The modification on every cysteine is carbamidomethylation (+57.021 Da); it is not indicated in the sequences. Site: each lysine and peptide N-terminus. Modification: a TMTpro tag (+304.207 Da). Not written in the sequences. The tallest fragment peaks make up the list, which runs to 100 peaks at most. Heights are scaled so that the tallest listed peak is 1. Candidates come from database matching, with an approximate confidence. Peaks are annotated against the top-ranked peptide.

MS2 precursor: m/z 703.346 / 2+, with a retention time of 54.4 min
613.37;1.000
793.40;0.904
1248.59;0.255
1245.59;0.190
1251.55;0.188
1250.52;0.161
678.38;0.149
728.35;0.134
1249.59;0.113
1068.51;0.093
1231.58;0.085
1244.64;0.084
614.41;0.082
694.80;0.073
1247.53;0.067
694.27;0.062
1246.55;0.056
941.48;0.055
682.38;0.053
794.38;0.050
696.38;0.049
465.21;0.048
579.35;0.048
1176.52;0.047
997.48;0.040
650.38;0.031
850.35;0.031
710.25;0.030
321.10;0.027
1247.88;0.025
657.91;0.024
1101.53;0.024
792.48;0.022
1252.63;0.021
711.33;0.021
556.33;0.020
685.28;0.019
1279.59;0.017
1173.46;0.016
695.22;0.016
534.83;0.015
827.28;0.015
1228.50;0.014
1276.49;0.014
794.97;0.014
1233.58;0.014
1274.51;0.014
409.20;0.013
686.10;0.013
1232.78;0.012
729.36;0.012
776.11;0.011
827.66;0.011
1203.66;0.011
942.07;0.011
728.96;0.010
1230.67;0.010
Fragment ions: y3 +AYR (409.20), y4 +F (556.33), y5 +G (613.37), y6 +D (728.35), y8 +NV (941.48), b1 +C (465.21), b2 +N (579.35), b3 +V (678.38), b4 +D (793.40), b5 +G (850.35), b6 +F (997.48), b7 +A (1068.51), b8 +Y (1231.58), y2-NH3 (321.10), y6-H2O (710.25), a3 (650.38), p-H2O²⁺ (694.27), y5 isotope (614.41), b4 isotope (794.38), b8 isotope (1232.78)
Best hit: CNVDGFAYR (firm, 99%)
Formula: C55[13C]7H93N15[15N]2O18S
Bond coverage: 8 of 8
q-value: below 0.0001
Protein match: Serine protease (KY5_5120, A0A291QF06)
Position in protein: 169-177
Precursor neutral mass: 1404.677 Da
Order not shown by the fragments: none

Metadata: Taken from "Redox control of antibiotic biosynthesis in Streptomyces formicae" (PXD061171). The sample originates from Streptomyces formicae. Recorded for this sample: material: whole-cell biomass; medium: SFM agar; time: 5 days growth. Proteins were proteolysed with trypsin. Mass spectrometer: Orbitrap Eclipse. Fragmentation method: CID. Fragment tolerance: 0.5 m/z.